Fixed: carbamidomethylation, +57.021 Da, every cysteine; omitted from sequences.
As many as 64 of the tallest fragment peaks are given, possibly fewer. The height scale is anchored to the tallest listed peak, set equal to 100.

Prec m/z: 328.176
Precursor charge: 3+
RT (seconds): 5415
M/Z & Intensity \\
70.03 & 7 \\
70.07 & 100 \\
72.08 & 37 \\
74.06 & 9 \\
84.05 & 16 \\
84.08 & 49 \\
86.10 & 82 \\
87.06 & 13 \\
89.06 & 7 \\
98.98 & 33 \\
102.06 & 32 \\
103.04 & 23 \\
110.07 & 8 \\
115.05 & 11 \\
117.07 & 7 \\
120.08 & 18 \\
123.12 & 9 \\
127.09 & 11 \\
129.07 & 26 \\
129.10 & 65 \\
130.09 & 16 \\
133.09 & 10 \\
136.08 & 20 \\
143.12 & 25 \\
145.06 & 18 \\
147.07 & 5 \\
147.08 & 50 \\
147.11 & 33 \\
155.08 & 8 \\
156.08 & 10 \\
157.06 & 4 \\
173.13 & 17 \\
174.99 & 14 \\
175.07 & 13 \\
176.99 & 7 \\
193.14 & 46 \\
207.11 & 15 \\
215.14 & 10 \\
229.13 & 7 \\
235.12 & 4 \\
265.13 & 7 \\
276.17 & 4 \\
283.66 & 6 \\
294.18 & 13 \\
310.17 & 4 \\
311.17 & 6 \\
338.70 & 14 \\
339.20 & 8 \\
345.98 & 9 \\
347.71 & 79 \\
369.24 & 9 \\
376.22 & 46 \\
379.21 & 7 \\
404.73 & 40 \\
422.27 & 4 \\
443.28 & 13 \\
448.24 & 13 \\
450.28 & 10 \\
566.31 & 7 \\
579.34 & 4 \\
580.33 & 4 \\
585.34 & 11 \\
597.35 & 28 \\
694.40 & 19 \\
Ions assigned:
147.11,y1
74.06,y1^2
294.18,y2
450.28,y3
597.35,y4
694.40,y5
347.71,y5^2
376.22,y6^2
404.73,y7^2
448.24,y8^2
175.07,b2
129.10,y1-H2O
130.09,y1-NH3
276.17,y2-H2O
579.34,y4-H2O
157.06,b2-H2O
147.08,a2
70.07,immonium P
84.08,immonium K-NH3
120.08,immonium F
Match: SSGGPFRFK (99%)
PTMs: none | Chemical formula: C45H67N13O12 | Intensity explained: 49% | Backbone bonds with an ion: 8 of 8 | Protein: DnaJ homolog subfamily C member 3 (DNAJC3, Q13217) | Position in protein: 492-500 | Taxon: Homo sapiens | Precursor neutral mass: 981.506 Da | Order not shown by the fragments: none

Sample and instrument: The sample originates from Homo sapiens. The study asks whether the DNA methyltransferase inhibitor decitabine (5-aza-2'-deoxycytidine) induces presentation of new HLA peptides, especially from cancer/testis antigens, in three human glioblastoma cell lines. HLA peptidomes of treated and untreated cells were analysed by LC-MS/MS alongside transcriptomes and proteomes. Sample details: material: glioblastoma cell line cells. Fragment ions were generated by HCD.